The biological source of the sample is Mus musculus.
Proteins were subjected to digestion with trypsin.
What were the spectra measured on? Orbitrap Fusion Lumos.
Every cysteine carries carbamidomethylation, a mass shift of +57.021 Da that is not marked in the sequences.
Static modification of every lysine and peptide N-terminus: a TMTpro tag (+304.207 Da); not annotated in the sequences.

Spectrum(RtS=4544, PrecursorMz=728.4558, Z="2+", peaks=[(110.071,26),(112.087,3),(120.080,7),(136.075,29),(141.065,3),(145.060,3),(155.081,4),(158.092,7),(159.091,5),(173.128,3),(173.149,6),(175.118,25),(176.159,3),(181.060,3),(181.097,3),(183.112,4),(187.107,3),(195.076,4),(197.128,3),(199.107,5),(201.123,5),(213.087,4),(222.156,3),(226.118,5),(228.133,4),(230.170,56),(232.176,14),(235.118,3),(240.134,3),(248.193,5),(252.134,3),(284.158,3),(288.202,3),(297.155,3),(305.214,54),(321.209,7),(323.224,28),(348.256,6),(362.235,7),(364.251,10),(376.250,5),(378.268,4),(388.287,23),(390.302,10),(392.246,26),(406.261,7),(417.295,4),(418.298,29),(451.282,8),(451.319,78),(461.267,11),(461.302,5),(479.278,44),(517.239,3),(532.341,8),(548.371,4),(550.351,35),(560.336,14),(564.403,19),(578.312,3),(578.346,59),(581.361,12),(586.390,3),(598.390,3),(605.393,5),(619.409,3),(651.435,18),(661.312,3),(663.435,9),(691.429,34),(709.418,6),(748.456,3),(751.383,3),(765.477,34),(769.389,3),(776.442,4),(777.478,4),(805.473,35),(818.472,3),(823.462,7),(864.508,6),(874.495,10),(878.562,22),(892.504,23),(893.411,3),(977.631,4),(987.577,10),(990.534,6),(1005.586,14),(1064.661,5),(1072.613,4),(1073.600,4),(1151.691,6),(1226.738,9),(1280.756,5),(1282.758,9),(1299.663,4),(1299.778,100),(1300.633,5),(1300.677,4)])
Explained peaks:
451.32 y1 +K
564.40 y2 +L
651.44 y3 +S
765.48 y4 +N
878.56 y5 +I
977.63 y6 +V
1064.66 y7 +S
392.25 b1 +S
479.28 b2 +S
578.35 b3 +V
691.43 b4 +I
805.47 b5 +N
892.50 b6 +S
1005.59 b7 +L
748.46 y4-NH3
461.27 b2-H2O
560.34 b3-H2O
874.50 b6-H2O
987.58 b7-H2O
364.25 a1
451.28 a2
550.35 a3
663.44 a4
777.48 a5
864.51 a6
173.13 int SL-CO
183.11 int SL-H2O
187.11 int SV
201.12 int SL
228.13 int IN
305.21 tag ion
Rank 1: SSVINSLK (confidence 0.99)
Monoisotopic mass: 1454.8954 Da; Precursor mass error: +1.1 ppm; Cleavages seen: 7 of 7; Protein's organism: Mus musculus; Precursor neutral mass: 1454.897 Da; Stretches of unproven order: none